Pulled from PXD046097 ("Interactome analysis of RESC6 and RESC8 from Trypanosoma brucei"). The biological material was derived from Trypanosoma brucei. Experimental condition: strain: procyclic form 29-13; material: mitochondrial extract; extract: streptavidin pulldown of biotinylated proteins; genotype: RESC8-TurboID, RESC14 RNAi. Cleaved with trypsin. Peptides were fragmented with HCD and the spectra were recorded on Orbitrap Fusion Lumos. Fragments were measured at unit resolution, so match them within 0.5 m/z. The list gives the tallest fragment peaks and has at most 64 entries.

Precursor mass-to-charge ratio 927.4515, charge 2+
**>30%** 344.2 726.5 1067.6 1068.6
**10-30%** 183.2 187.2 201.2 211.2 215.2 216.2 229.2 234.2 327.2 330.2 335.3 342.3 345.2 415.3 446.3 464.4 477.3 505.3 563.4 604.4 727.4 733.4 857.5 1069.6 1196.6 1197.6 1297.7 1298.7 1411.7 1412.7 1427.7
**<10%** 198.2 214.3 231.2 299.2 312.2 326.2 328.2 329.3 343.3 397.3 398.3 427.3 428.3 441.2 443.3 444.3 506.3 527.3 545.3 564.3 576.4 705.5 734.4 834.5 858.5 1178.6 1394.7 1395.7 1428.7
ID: LDDVNTEPLMYVETSK (prob. 99%)
Modified residues: none; Chemical formula: C80H128N18O30S; Calculated monoisotopic mass: 1852.8764 Da; Mass error: +6.5 ppm; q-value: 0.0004; Protein match: Uncharacterized protein (Tb11.39.0010, Q386X1); Organism: Trypanosoma brucei; Order not shown by the fragments: L1-D2, P8-L9, S15-K16
Fragment assignments: a2 201.2; b2-H2O 211.2; y2-H2O 216.2; b2 229.2; y2 234.2; b3-H2O 326.2; b3-NH3 327.2; y3 335.3; b3 344.2; a4 415.3; b4 443.3; y4-H2O 446.3; y4 464.4; y5-H2O 545.3; y5 563.4; y5 isotope 564.3; y6 726.5; y6 isotope 727.4; y7 857.5; y7 isotope 858.5; y9 1067.6; y9 isotope 1068.6; y10-H2O 1178.6; y10 1196.6; y10 isotope 1197.6; y11 1297.7; y11 isotope 1298.7; y12-NH3 1394.7; y12-NH3 isotope 1395.7; y12 1411.7; y12 isotope 1412.7